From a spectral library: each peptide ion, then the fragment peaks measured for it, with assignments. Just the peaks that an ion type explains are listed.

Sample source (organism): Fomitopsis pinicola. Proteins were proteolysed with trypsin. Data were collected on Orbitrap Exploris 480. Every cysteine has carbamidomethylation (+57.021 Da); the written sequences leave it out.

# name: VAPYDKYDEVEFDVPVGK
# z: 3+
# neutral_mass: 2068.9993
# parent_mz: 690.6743
Peak m/z, RA, label
120.081, 0.25, Imm-F
129.102, 0.29, y1-H2O
130.086, 0.09, y1-NH3
136.076, 0.65, Imm-Y
143.118, 0.49, a2
147.113, 0.11, y1
171.113, 0.30, b2
204.134, 0.42, y2
376.150, 0.13, internal-PYD
400.255, 1.00, y4
413.223, 0.07, b4-H2O
499.324, 0.22, y5
504.248, 0.07, internal-PYDK
614.352, 0.14, y6
761.416, 0.27, y7
782.338, 0.09, internal-PYDKYD
837.410, 0.09, b7
Match probability: 99%

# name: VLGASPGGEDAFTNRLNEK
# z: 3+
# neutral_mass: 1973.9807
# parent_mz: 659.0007
Peak m/z, RA, label
120.081, 0.40, Imm-F
129.102, 0.21, y1-H2O
147.113, 0.10, y1
185.164, 0.89, a2
213.160, 0.25, b2
270.183, 0.21, b3
456.175, 0.15, internal-PGGED
725.850, 0.25, y13++
765.384, 0.12, y14-H2O++
765.869, 0.15, y14-NH3++
774.378, 1.00, y14++
817.894, 0.33, y15++
874.487, 0.14, y7
881.922, 0.30, y17++
1021.541, 0.18, y8
1092.572, 0.19, y9
1093.578, 0.20, y9 iso1
1207.597, 0.09, y10
1450.700, 0.10, y13
Match probability: 99%

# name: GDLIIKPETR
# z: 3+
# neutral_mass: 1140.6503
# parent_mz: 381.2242
Peak m/z, RA, label
145.061, 0.14, a2
175.120, 0.37, y1
251.635, 0.17, y4++
276.168, 0.21, y2
286.140, 0.13, b3
502.260, 1.00, y4
630.357, 0.22, y5
743.443, 0.13, y6
Match probability: 99%